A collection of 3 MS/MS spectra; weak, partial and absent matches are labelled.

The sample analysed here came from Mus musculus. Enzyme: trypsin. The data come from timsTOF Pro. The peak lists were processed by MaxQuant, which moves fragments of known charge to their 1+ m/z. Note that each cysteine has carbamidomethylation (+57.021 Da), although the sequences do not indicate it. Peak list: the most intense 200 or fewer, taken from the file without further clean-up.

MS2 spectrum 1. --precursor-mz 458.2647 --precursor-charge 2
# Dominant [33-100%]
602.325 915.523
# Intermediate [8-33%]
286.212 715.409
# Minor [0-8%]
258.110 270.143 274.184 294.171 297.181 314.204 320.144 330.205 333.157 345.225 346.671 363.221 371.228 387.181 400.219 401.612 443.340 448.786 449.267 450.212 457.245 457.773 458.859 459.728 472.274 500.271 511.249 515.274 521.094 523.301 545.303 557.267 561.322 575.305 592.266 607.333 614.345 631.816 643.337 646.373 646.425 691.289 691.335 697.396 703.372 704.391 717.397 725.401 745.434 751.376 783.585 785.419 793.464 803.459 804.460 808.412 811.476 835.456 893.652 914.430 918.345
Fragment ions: [(915.523, "prec"), (602.325, "y(6)"), (715.409, "y(7)"), (286.212, "a(2)"), (545.303, "y(5)"), (371.228, "b(3)"), (314.204, "b(2)"), (297.181, "b(2)-17"), (697.396, "y(7)-18"), (472.274, "a(4)"), (258.110, "GEA internal"), (500.271, "b(4)"), (345.225, "y(3)"), (274.184, "y(2)")]
Candidates, best first:
#1 K[+72.0211]LGEAAVR - 40%

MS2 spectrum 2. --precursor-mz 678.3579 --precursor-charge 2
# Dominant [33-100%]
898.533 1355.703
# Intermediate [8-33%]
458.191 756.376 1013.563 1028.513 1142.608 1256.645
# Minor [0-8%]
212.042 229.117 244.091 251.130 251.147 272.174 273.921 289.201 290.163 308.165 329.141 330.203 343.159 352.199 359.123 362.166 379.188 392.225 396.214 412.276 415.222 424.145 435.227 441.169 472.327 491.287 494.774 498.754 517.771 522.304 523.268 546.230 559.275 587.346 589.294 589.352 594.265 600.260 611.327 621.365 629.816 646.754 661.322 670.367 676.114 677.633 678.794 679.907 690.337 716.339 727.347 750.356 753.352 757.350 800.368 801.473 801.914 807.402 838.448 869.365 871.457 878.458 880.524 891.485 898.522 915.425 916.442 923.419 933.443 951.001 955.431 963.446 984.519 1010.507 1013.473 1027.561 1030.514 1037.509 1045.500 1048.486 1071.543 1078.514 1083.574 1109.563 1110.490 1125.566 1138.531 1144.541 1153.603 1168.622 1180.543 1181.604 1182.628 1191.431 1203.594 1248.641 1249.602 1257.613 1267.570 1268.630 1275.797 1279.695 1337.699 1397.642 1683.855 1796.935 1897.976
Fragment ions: [(898.533, "y(7)"), (1142.608, "y(9)"), (1013.563, "y(8)"), (458.191, "b(4)"), (1256.645, "y(10)"), (472.327, "y(4)"), (343.159, "b(3)"), (587.346, "y(5)"), (801.473, "y(6)"), (880.524, "y(7)-18"), (1125.566, "y(9)-17"), (441.169, "b(4)-17"), (1181.604, "b(10)"), (955.431, "b(8)"), (1153.603, "a(10)")]
Candidates, best first:
#1 VNEDPK[+86.0368]DALLR - 90%
Source protein: Kinesin-like protein KIF3B (Kif3b, Q61771)

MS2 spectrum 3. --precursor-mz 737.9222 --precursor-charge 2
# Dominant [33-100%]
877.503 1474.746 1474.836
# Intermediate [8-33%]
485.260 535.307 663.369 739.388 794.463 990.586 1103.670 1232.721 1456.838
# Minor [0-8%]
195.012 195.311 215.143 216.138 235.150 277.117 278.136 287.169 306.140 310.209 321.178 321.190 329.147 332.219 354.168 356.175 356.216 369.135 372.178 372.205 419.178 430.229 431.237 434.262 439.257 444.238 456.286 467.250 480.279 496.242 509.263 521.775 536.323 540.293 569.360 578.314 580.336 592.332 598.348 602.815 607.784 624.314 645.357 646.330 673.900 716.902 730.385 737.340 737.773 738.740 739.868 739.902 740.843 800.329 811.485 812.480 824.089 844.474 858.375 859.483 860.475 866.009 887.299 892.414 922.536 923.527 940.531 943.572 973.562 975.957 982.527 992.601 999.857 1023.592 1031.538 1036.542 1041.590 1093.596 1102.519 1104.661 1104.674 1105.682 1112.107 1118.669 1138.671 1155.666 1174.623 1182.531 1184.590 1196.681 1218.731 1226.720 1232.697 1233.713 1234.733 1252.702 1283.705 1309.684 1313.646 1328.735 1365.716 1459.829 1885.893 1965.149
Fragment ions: [(1474.836, "prec"), (877.503, "y(7)"), (663.369, "y(6)"), (990.586, "y(8)"), (1232.721, "y(10)"), (794.463, "b(6)-18"), (535.307, "y(5)"), (485.260, "b(4)"), (1103.670, "y(9)"), (580.336, "b(5)-18"), (467.250, "b(4)-18"), (812.480, "b(6)"), (598.348, "b(5)"), (860.475, "y(7)-17"), (1041.590, "b(8)"), (859.483, "y(7)-18"), (973.562, "y(8)-17"), (434.262, "y(4)"), (372.178, "b(3)"), (354.168, "b(3)-18"), (439.257, "y(7)^2+"), (940.531, "b(7)"), (456.286, "LK[+86.0368]Q internal"), (645.357, "y(6)-18"), (1105.682, "y(9) 13C2"), (1104.674, "y(9) 13C"), (356.216, "IEI internal"), (216.138, "y(2)-18"), (1328.735, "b(11)"), (430.229, "QTLS internal"), (922.536, "b(7)-18"), (321.178, "y(3)")]
Candidates, best first:
#1 EIEILK[+86.0368]QTLSSK - 90%
Source protein: Golgin subfamily A member 4 (Golga4, Q91VW5)